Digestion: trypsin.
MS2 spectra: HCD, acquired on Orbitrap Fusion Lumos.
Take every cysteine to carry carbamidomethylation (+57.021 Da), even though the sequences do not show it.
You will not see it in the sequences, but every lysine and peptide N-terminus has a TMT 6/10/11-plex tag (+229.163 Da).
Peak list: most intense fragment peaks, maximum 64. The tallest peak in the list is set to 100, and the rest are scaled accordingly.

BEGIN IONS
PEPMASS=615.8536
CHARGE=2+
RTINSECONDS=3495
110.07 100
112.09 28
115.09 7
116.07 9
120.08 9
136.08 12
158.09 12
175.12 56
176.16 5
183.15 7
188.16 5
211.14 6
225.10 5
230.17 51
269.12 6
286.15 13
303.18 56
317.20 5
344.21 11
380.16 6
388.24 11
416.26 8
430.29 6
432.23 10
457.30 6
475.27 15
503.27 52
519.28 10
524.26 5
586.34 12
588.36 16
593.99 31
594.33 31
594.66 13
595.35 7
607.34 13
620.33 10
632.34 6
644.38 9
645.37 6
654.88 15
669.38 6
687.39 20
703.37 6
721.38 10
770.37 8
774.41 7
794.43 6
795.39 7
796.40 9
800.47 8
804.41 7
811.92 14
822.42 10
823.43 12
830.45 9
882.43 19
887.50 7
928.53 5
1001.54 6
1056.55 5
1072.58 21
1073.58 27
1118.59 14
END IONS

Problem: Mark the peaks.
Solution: 175.12 -> y1 +R, 303.18 -> y2 +Q, 645.37 -> y5 +TIQ, 774.41 -> y6 +E, 887.50 -> y7 +I, 344.21 -> b1 +N, 457.30 -> b2 +I, 586.34 -> b3 +E, 687.39 -> b4 +T, 800.47 -> b5 +I, 928.53 -> b6 +Q, 158.09 -> y1-NH3, 286.15 -> y2-NH3, 669.38 -> b4-H2O, 607.34 -> p-NH3^2, 112.09 -> imm(R-NH3), 230.17 -> cleaved tag

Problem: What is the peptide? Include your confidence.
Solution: NIETIQQR
Reliability: 99%
Not ruled out: none found
Likely co-fragmented peptide: GTMTTTHSYTLDQR, 3+, precursor 614.31. Ions: 388.24 -> b2, 519.28 -> b3, 620.33 -> b4, 632.34 -> y5, 721.38 -> b5, 795.39 -> y6, 822.42 -> b6, 882.43 -> y7